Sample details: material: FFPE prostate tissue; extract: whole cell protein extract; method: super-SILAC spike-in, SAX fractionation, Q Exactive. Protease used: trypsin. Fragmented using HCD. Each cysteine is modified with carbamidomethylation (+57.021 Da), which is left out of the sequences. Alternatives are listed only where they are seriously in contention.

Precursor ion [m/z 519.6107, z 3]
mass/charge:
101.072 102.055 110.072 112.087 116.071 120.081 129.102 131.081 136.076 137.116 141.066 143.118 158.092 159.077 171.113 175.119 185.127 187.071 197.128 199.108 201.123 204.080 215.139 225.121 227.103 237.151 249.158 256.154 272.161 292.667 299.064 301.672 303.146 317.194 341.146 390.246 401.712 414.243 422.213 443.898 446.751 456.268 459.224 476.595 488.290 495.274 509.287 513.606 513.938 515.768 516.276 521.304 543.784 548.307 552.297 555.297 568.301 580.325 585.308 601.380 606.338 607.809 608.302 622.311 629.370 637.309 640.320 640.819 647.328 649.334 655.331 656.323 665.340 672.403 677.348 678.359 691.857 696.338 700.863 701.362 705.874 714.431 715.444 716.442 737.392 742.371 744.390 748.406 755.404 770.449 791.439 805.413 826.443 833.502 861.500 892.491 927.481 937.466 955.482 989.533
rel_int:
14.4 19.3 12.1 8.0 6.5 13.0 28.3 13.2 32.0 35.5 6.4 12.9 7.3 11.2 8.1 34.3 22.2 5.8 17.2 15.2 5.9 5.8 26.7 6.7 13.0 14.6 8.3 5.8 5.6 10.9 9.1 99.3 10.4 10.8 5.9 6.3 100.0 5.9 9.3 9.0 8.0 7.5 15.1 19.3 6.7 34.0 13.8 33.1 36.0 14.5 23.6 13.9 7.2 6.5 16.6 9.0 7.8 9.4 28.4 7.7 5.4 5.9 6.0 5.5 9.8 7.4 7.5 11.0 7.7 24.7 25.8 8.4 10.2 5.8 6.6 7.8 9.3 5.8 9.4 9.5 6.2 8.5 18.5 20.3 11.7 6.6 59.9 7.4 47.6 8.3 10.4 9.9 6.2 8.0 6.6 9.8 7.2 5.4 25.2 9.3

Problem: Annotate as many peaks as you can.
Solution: 175.119 y(1); 317.194 y(3); 237.151 y(4)++; 301.672 y(5)++; 401.712 y(7)++; 459.224 y(8)++; 515.768 y(9)++; 476.595 y(12)+++; 755.404 b(6); 826.443 b(7); 955.482 b(8); 691.857 b(12)++; 158.092 y(1)-NH3; 456.268 y(4)-NH3; 585.308 y(5)-NH3; 292.667 y(5)-H2O++; 649.334 y(11)-NH3++; 705.874 y(12)-NH3++; 225.121 b(2)-H2O; 509.287 b(4)-H2O; 737.392 b(6)-H2O; 937.466 b(8)-H2O; 647.328 b(11)-H2O++; 102.055 a(1); 215.139 a(2); 513.606 parent-H2O+++; 513.938 parent-NH3+++; 159.077 DA-CO internal; 187.071 DA internal; 101.072 Q immonium; 112.087 R-NH3 immonium

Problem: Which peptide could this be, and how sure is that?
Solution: ELQRLDAEERAAR (99%)